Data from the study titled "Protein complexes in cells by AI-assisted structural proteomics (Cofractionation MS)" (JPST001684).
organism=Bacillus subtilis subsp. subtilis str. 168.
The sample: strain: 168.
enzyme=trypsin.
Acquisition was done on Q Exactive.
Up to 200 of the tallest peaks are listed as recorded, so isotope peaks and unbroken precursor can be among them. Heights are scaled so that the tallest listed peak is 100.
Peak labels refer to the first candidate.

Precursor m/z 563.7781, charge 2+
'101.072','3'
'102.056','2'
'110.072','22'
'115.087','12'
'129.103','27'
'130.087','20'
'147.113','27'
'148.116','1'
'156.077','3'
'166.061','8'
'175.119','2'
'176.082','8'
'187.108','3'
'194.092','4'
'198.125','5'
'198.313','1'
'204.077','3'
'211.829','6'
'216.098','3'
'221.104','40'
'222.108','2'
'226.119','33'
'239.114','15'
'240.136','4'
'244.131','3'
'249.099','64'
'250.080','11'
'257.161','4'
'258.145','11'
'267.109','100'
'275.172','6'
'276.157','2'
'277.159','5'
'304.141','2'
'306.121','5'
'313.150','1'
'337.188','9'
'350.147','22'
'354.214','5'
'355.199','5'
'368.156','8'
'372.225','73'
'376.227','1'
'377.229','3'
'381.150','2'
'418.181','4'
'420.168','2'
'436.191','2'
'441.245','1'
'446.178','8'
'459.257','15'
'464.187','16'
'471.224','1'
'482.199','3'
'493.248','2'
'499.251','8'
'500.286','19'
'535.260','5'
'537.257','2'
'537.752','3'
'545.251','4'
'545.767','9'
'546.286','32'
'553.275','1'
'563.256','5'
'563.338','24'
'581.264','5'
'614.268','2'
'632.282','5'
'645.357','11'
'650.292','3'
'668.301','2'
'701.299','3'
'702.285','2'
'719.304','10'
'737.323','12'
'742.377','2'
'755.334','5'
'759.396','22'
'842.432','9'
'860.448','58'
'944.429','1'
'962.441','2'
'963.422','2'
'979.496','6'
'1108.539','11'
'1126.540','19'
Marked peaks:
147.113 y1 +K
275.172 y2 +Q
372.225 y3 +P
459.257 y4 +S
546.286 y5 +S
645.357 y6 +V
759.396 y7 +N
860.448 y8 +T
499.251 y9^2+ +H
267.109 b2 +EH
368.156 b3 +T
482.199 b4 +N
581.264 b5 +V
668.301 b6 +S
755.334 b7 +S
129.103 y1-H2O
130.087 y1-NH3
257.161 y2-H2O
258.145 y2-NH3
354.214 y3-H2O
355.199 y3-NH3
441.245 y4-H2O
742.377 y7-NH3
842.432 y8-H2O
979.496 y9-H2O
249.099 b2-H2O
350.147 b3-H2O
464.187 b4-H2O
650.292 b6-H2O
737.323 b7-H2O
418.181 b8-NH3^2+
962.441 b9-H2O
963.422 b9-NH3
102.056 a1
239.114 a2
553.275 a5
187.108 int. VS
198.125 int. PQ-CO
216.098 int. TN
226.119 int. PQ
313.150 int. SPQ
101.072 imm. Q
110.072 imm. H
148.116 y1 13C
Call: EHTNVSSPQK
Assignment confidence: secure
Modifications: none | Monoisotopic mass: 1125.5415 Da | Error: +0.2 ppm | Matched intensity: 71% | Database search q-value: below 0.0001 | Source protein: Small ribosomal subunit protein uS12 (rpsL, P21472) | Protein positions: 34-43 | Taxon: Bacillus subtilis | Measured neutral mass: 1125.542 Da